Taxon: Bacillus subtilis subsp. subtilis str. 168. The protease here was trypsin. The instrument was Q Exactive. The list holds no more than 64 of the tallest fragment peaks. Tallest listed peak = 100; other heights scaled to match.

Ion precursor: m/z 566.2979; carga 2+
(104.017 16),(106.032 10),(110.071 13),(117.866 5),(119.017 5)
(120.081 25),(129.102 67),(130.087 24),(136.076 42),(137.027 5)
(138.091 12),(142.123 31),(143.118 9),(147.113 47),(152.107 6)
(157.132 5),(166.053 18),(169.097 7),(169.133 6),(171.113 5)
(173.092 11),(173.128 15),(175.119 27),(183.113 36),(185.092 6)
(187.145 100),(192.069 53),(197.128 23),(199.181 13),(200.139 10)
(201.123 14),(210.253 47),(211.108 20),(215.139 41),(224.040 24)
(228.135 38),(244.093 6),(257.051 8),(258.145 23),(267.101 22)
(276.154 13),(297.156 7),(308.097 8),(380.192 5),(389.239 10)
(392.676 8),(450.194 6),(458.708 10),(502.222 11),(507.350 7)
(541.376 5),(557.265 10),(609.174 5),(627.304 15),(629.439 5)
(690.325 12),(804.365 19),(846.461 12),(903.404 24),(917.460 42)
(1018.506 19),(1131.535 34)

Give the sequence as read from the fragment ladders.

Precursor at m/z 566.2979 and 2+, hence neutral mass 1130.581 Da.

y ions, from the C-terminus, starting at water plus a proton (19.018):
y1 147.113: +128.095 = K
y2 276.154: +129.041 = E
y3 389.239: +113.085 = L/I
y ion 690.325: +301.086 = a gap, not read here
y ion 804.365: +114.040 = N
y ion 917.460: +113.095 = L/I
y ion 1018.506: +101.046 = T
Final y -> MH+: 113.08 = L/I

Reading, N- to C-terminus: LTLN[301.086 Da]LEK (unresolved stretches are given as masses). L is written for L/I.

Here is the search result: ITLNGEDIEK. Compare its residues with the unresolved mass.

GED weighs 301.091, for the gap of 301.086.
Whole peptide: calculated 1130.582 Da, measured 1130.581.

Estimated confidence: 99%
Fragment assignments:
147.113  y1 +K
276.154  y2 +E
389.239  y3 +I
690.325  y6 +GED
804.365  y7 +N
917.460  y8 +L
1018.506  y9 +T
215.139  b2 +IT
129.102  y1-H2O
130.087  y1-NH3
258.145  y2-H2O
197.128  b2-H2O
187.145  a2